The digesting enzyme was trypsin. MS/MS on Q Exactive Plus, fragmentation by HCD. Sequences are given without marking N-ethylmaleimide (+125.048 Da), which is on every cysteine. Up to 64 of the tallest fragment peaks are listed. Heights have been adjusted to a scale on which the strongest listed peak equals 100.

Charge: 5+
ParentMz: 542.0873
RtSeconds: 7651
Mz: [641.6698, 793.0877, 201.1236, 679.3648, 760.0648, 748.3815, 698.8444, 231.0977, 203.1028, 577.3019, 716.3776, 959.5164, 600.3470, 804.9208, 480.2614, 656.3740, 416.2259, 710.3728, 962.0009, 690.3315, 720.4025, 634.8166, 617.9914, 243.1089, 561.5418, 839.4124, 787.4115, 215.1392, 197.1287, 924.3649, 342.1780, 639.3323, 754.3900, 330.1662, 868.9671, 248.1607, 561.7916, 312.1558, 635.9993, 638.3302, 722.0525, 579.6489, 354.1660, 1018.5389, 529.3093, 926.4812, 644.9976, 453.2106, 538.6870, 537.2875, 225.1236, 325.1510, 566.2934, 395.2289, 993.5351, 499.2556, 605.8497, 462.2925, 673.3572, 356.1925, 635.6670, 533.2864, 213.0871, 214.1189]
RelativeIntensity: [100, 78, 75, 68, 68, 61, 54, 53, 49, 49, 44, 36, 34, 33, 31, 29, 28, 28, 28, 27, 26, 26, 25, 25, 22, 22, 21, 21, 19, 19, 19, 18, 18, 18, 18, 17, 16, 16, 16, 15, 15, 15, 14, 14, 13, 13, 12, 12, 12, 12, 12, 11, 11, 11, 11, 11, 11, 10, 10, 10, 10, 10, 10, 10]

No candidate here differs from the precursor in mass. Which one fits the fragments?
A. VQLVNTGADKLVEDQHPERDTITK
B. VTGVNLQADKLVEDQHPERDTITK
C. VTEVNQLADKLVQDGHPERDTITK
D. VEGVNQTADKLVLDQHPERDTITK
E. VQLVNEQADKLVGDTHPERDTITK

VTEVNQLADKLVQDGHPERDTITK, option C.

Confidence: 0.99
Annotation: y2 = 248.1607, y4 = 462.2925, y8 = 959.5164, y8++ = 480.2614, y10++ = 577.3019, y11++ = 634.8166, y12++ = 698.8444, y13++ = 748.3815, y13+++ = 499.2556, y14++ = 804.9208, y15++ = 868.9671, y15+++ = 579.6489, y16++ = 926.4812, y16+++ = 617.9914, y17++ = 962.0009, y17+++ = 641.6698, y18++ = 1018.5389, y18+++ = 679.3648, y19+++ = 722.0525, y20+++ = 760.0648, y21+++ = 793.0877, b2 = 201.1236, b3 = 330.1662, y12-NH3++ = 690.3315, b3-H2O = 312.1558, parent-NH3^5 = 538.6870, internal TI-H2O = 197.1287, internal TE-CO = 203.1028, internal TE-H2O = 213.0871, internal VN = 214.1189, internal TI = 215.1392, internal TE = 231.0977, internal NQ = 243.1089, internal VNQ = 342.1780, internal NQL = 356.1925